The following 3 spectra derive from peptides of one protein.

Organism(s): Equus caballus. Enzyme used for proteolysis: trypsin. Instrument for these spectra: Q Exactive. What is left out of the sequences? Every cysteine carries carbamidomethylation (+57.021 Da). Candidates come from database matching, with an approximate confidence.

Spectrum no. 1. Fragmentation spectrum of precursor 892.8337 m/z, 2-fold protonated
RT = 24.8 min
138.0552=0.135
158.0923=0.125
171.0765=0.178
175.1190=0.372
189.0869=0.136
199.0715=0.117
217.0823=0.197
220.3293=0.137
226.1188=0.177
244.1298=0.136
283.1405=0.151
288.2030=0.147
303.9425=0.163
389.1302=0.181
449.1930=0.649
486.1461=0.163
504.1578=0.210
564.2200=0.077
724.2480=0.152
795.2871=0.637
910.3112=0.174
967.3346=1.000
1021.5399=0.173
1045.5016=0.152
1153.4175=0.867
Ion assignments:
  158.0923 y1-NH3
  175.1190 y1
  189.0869 a2
  199.0715 b2-H2O
  217.0823 b2
  244.1298 internal DK
  389.1302 b4
  449.1930 y3
  486.1461 b5-H2O
  504.1578 b5
  564.2200 y4
  724.2480 y5
  795.2871 y6
  910.3112 y7
  967.3346 y8
  1153.4175 y9
Possible peptides: {"N[Deamidated]TDGDKWGDACDNCR": "firm, 98%"}

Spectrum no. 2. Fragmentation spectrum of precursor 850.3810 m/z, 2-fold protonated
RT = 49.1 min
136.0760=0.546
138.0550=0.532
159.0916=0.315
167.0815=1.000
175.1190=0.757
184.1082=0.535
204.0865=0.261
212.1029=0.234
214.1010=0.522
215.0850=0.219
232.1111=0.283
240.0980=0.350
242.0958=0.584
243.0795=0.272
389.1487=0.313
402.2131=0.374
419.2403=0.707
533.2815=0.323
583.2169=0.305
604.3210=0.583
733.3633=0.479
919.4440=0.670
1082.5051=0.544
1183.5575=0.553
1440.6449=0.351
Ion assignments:
  136.0760 immonium Y
  159.0916 immonium W
  175.1190 y1
  184.1082 internal NP-CO
  212.1029 internal NP
  232.1111 a2
  242.0958 b2-H2O
  243.0795 b2-NH3
  389.1487 b3
  402.2131 y3-NH3
  419.2403 y3
  533.2815 y4
  604.3210 y5
  733.3633 y6
  919.4440 y7
  1082.5051 y8
  1183.5575 y9
  1440.6449 y11
Possible peptides: {"QMEQTYWQ[Deamidated]ANPFR": "firm, 99%"}

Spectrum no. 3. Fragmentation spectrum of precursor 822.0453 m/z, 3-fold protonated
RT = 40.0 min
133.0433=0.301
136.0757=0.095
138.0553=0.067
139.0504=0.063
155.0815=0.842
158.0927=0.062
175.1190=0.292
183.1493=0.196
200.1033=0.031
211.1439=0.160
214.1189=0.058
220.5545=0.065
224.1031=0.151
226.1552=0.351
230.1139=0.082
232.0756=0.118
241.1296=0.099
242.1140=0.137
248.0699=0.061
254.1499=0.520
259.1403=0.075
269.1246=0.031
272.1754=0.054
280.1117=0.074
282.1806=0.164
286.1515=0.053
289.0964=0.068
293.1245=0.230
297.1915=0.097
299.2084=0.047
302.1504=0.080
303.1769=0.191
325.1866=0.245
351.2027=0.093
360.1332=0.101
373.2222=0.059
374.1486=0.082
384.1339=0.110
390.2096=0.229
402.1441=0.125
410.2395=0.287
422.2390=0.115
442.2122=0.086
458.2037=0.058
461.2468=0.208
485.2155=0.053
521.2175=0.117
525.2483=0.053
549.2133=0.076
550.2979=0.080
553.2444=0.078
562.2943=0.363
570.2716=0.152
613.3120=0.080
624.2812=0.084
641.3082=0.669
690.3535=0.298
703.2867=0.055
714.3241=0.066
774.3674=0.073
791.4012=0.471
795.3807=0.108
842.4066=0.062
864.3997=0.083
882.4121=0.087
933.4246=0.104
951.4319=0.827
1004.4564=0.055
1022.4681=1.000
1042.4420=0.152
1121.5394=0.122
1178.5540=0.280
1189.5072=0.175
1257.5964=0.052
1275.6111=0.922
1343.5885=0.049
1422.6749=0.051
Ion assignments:
  133.0433 immonium C(cam)
  155.0815 internal PG
  158.0927 y1-NH3
  175.1190 y1
  183.1493 a2
  200.1033 internal AQ
  211.1439 b2
  224.1031 internal PGS-H2O
  230.1139 internal TQ
  232.0756 internal CA
  242.1140 internal PGS
  248.0699 internal SC
  254.1499 internal PGV
  282.1806 b3
  286.1515 y3-NH3
  289.0964 internal QC
  302.1504 internal FPG
  303.1769 y3
  325.1866 internal PGVA
  360.1332 internal AQC
  390.2096 y4
  402.1441 internal PGSC
  410.2395 b4
  461.2468 y5
  485.2155 internal PGVAC
  549.2133 internal PGSCF
  553.2444 b5-NH3
  562.2943 y6
  570.2716 b5
  613.3120 a6
  624.2812 b6-NH3
  641.3082 b6
  690.3535 y7
  774.3674 y8-NH3
  791.4012 y8
  795.3807 b8
  864.3997 b9-H2O
  882.4121 b9
  933.4246 y9-H2O
  951.4319 y9
  1004.4564 y10-H2O
  1022.4681 y10
  1042.4420 b10
  1121.5394 y11
  1178.5540 y12
  1189.5072 b11
  1257.5964 y13-H2O
  1275.6111 y13
  1343.5885 b13
  1422.6749 y14
Possible peptides: {"PLAQCAPGSCFPGVACTQTASGAR": "firm, 99%"}

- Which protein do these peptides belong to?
  Cartilage oligomeric matrix protein (COMP, F6U3D3).

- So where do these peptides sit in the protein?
  PLAQCAPGSCFPGVACTQTASGAR (91-114), NTDGDKWGDACDNCR (342-356), QMEQTYWQANPFR (620-632).

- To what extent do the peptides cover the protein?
  They cover 7% of the protein, 52 of its 761 residues.